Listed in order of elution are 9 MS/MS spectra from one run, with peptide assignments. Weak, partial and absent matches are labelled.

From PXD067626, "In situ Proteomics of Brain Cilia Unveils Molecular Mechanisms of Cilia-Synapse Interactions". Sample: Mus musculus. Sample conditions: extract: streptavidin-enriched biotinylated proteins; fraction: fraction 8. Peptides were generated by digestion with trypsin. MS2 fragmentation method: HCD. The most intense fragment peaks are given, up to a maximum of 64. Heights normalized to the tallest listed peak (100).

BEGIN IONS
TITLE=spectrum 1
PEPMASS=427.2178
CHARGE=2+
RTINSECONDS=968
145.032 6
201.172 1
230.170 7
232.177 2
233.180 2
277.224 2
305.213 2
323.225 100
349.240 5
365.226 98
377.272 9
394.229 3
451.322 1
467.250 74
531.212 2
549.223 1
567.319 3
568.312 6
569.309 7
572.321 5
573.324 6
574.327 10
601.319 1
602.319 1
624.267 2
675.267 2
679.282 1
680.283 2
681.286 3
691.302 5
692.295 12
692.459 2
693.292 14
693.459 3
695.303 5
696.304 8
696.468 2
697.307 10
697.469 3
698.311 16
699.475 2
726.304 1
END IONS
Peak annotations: no ion series assigned
Peptide: none found

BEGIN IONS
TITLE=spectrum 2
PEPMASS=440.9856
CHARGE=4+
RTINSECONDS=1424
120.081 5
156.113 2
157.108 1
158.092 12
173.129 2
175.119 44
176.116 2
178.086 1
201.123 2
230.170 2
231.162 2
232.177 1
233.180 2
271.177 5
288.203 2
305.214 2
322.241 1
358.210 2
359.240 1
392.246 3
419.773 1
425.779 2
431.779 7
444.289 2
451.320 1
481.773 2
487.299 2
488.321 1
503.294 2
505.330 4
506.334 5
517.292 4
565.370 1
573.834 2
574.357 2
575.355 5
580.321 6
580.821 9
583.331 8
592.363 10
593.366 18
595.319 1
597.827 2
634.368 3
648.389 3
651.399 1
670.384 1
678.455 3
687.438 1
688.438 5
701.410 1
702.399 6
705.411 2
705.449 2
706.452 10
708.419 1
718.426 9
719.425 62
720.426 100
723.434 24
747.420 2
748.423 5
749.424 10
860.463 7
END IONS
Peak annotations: no ion series assigned
Peptide: unassigned

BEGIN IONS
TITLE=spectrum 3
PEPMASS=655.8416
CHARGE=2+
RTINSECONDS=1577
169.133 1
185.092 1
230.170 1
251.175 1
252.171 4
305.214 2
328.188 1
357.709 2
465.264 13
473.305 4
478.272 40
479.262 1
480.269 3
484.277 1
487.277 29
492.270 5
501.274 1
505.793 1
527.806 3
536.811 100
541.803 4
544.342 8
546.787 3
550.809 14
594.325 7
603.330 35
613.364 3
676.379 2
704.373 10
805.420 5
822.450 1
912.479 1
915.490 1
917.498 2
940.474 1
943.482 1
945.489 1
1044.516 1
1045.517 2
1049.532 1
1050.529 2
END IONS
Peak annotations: no ion series assigned
Peptide: no peptide assigned

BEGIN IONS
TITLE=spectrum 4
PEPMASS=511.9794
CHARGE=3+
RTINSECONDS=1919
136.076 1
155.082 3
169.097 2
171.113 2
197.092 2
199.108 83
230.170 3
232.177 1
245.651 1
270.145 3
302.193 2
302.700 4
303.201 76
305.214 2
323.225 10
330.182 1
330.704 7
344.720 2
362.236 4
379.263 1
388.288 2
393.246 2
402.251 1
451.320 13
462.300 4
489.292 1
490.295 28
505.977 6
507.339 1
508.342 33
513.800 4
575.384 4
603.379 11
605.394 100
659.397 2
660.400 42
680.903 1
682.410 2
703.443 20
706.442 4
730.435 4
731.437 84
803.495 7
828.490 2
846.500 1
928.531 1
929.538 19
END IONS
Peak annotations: no ion series assigned
Peptide: none found

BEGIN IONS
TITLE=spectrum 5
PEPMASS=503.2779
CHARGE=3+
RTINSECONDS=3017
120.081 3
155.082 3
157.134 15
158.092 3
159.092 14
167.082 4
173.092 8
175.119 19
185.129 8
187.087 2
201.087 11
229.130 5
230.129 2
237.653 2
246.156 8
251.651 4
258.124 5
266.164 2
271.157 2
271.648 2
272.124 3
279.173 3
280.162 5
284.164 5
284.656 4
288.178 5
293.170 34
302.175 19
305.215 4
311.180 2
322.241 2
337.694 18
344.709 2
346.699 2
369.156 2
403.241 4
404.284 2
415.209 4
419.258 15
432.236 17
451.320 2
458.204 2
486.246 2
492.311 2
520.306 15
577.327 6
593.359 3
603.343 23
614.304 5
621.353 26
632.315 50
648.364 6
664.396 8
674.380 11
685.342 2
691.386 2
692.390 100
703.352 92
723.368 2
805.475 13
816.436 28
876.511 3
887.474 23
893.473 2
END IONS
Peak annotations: no ion series assigned
Peptide: unassigned

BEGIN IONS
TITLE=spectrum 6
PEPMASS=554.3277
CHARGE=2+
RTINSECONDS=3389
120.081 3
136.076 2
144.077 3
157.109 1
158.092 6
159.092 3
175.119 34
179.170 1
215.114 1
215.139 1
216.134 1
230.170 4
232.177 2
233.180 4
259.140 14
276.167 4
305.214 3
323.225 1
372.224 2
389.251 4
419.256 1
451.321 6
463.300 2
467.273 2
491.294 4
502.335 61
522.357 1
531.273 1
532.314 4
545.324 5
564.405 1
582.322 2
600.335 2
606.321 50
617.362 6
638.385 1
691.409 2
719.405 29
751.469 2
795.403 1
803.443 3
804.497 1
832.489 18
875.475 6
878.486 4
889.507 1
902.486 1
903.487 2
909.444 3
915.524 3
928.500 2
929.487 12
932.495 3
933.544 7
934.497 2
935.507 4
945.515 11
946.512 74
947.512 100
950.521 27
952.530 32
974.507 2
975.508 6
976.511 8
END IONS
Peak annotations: no ion series assigned
Peptide: not identified

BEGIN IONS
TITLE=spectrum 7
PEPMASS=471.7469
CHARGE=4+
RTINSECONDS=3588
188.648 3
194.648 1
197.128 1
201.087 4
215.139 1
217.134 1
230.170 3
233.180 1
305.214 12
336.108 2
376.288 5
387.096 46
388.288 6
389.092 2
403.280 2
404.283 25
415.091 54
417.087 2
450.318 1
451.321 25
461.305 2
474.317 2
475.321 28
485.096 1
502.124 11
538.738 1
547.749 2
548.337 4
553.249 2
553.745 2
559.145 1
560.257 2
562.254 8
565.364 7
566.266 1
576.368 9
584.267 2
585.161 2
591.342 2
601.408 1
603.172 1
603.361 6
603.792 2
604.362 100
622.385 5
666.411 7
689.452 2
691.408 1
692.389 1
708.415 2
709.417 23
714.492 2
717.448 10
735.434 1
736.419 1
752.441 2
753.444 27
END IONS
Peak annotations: no ion series assigned
Peptide: none found

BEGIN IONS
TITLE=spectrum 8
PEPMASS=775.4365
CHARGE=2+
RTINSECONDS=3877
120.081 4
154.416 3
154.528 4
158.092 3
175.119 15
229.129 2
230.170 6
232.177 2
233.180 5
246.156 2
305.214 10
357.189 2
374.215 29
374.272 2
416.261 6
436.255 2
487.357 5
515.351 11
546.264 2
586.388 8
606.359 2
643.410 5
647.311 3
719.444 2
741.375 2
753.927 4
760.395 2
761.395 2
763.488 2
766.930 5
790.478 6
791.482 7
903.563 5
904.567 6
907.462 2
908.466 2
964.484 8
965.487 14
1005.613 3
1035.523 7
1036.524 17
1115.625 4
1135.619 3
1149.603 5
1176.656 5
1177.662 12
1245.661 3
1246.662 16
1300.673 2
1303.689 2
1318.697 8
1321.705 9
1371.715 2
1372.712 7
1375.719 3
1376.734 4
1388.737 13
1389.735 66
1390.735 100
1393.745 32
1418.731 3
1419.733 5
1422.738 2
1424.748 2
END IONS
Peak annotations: {"175.119": "y1", "246.156": "y2", "374.215": "y3", "546.264": "y5", "647.311": "y6", "760.395": "y7", "907.462": "y8", "964.484": "y9", "1035.523": "y10", "515.351": "b2", "586.388": "b3", "643.410": "b4", "790.478": "b5", "903.563": "b6", "1176.656": "b9", "158.092": "y1-NH3", "229.129": "y2-NH3", "357.189": "y3-NH3", "374.272": "a1", "487.357": "a2", "766.930": "p-NH3²⁺", "120.081": "F immonium", "305.214": "tag ion"}
Peptide: [TMTpro]-PIAGFITGDQAR, 90%
Theoretical neutral mass: 1548.8585 Da
Order not fixed by the main ion series: P1-I2, G8-D9

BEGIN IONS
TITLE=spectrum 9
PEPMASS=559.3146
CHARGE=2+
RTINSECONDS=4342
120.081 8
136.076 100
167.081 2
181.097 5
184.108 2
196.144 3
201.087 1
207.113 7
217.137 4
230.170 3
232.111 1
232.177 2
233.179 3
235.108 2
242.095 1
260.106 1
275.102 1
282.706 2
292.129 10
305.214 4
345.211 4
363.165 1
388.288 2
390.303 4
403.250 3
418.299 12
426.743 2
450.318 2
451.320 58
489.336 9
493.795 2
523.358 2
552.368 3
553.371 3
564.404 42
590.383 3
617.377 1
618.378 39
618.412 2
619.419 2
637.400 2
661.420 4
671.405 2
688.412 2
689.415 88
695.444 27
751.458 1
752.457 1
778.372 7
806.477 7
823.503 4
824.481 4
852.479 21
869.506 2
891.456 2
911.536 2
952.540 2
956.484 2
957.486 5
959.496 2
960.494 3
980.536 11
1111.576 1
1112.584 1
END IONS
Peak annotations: no ion series assigned
Peptide: none found